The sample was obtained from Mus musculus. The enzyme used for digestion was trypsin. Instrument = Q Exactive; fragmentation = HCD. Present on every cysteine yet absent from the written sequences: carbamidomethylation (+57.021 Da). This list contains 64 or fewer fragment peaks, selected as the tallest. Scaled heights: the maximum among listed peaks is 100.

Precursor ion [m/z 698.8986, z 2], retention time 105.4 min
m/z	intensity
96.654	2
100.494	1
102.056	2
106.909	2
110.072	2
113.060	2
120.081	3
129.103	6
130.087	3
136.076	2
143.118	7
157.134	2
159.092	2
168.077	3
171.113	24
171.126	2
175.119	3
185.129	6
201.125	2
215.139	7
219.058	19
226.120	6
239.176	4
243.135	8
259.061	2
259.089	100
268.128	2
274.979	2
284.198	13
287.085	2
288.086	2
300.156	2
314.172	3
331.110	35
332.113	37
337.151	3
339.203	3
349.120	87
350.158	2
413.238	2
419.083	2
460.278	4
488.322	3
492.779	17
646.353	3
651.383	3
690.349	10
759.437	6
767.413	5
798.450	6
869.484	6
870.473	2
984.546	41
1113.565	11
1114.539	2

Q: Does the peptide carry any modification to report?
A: No modification to report.

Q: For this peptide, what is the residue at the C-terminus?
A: Lysine, i.e. K.

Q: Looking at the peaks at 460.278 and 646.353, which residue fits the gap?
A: The gap amounts to 186.075; the matching residue is tryptophan (W) at residue mass 186.079.

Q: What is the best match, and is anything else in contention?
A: VALEPQLWELAK [almost certain, 99%]

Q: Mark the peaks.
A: 102.056 is imm. E; 129.103 is y1-H2O; 130.087 is y1-NH3; 143.118 is a2; 159.092 is imm. W; 171.113 is b2; 201.125 is y2-NH3; 284.198 is b3; 314.172 is internal ALE; 339.203 is internal PQL; 413.238 is b4; 460.278 is y4; 492.779 is y8^2; 646.353 is y5; 759.437 is y6; 869.484 is y7-H2O; 870.473 is y7-NH3; 984.546 is y8

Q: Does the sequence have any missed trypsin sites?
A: None.